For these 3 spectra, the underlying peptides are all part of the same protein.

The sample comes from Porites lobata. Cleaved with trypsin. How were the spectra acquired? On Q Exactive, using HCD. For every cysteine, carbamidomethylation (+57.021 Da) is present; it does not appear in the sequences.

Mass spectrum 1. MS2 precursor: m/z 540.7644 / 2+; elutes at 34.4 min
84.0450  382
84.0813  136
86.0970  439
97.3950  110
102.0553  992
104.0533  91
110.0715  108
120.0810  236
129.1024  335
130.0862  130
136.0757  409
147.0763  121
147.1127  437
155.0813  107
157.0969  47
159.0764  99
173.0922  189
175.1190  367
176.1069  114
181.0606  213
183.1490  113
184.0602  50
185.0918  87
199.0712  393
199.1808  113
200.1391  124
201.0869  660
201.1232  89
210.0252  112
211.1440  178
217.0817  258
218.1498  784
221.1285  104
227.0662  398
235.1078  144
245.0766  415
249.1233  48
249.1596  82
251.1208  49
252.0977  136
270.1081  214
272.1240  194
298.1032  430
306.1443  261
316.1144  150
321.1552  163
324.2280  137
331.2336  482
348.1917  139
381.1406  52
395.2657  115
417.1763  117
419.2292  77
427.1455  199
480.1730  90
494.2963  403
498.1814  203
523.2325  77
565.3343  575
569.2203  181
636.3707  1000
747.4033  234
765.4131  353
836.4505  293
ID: EDAEAAYIAK
Estimated probability: 99%
Peak labels: 84.0450 [immonium E-H2O] | 84.0813 [immonium K-NH3] | 86.0970 [immonium L/I] | 102.0553 [a1] | 129.1024 [y1-H2O] | 130.0862 [y1-NH3] | 136.0757 [immonium Y] | 147.1127 [y1] | 173.0922 [int(AE-CO)] | 200.1391 [y2-H2O] | 201.0869 [int(AE)] | 201.1232 [y2-NH3] | 217.0817 [a2] | 218.1498 [y2] | 227.0662 [b2-H2O] | 235.1078 [int(AY)] | 245.0766 [b2] | 272.1240 [int(AEA)] | 298.1032 [b3-H2O] | 306.1443 [int(AAY)] | 316.1144 [b3] | 331.2336 [y3] | 348.1917 [int(AYI)] | 419.2292 [int(AAYI)] | 427.1455 [b4-H2O] | 494.2963 [y4] | 498.1814 [b5-H2O] | 565.3343 [y5] | 569.2203 [b6-H2O] | 636.3707 [y6] | 747.4033 [y7-H2O] | 765.4131 [y7] | 836.4505 [y8]

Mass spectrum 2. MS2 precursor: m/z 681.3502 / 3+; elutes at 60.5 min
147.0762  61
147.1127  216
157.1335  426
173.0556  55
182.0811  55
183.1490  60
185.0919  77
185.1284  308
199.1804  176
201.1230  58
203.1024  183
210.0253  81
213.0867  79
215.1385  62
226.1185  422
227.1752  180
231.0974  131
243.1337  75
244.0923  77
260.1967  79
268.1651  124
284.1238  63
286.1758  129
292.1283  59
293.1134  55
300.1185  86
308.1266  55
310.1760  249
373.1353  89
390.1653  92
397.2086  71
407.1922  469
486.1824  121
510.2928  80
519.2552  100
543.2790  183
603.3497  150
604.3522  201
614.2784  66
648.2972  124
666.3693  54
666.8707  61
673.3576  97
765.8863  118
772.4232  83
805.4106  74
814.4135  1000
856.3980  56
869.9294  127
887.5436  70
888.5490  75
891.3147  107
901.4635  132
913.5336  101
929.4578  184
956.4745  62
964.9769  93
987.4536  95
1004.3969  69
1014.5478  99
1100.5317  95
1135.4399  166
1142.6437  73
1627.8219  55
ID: LATEPSDADKLEVYSLYK
Estimated probability: 99%
Peak labels: 147.0762 [y2-NH3++] | 147.1127 [y1] | 157.1335 [a2] | 185.0919 [int(PS)] | 185.1284 [b2] | 201.1230 [int(SL)] | 203.1024 [int(TE-CO)] | 213.0867 [int(TE-H2O)] | 215.1385 [int(LE-CO)] | 231.0974 [int(TE)] | 243.1337 [int(LE)] | 268.1651 [b3-H2O] | 286.1758 [b3] | 300.1185 [int(PSD)] | 310.1760 [y2] | 397.2086 [b4-H2O] | 486.1824 [int(PSDAD)] | 510.2928 [y4] | 614.2784 [int(PSDADK)] | 673.3576 [y5] | 765.8863 [y13++] | 772.4232 [y6] | 805.4106 [y14-H2O++] | 814.4135 [y14++] | 869.9294 [y15-H2O++] | 901.4635 [y7] | 929.4578 [y16++] | 964.9769 [y17++] | 1014.5478 [y8] | 1142.6437 [y9] | 1627.8219 [y14]

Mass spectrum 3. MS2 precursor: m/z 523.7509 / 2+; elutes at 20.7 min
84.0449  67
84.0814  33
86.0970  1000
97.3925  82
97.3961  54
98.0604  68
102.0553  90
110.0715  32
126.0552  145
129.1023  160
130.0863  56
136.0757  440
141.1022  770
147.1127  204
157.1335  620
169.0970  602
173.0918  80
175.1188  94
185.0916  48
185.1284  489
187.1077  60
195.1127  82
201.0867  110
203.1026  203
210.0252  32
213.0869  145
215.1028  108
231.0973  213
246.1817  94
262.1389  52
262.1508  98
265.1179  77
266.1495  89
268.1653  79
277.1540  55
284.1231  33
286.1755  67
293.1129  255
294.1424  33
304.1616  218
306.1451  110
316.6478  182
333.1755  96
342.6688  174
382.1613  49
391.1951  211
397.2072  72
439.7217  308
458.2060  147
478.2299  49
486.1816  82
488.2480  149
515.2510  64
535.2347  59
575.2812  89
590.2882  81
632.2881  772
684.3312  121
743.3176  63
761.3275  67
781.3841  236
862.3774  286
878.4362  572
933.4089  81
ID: LATEPSDADK
Estimated probability: 90%
Peak labels: 84.0449 [immonium E-H2O] | 84.0814 [immonium K-NH3] | 86.0970 [immonium L/I] | 102.0553 [immonium E] | 129.1023 [y1-H2O] | 130.0863 [y1-NH3] | 147.1127 [y1] | 157.1335 [a2] | 185.1284 [b2] | 262.1389 [y2] | 268.1653 [b3-H2O] | 286.1755 [b3] | 316.6478 [y6++] | 333.1755 [y3] | 397.2072 [b4-H2O] | 458.2060 [y9-H2O++] | 486.1816 [int(PSDAD)] | 535.2347 [y5] | 632.2881 [y6] | 743.3176 [y7-H2O] | 761.3275 [y7] | 862.3774 [y8] | 933.4089 [y9]

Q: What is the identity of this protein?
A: ACB domain-containing protein (PLOB_00024463, A0ABN8RTM8).

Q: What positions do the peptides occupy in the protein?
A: LATEPSDADK (13-22), LATEPSDADKLEVYSLYK (13-30), EDAEAAYIAK (65-74).

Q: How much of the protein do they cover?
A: Covered: 28 of 83 residues = 34%.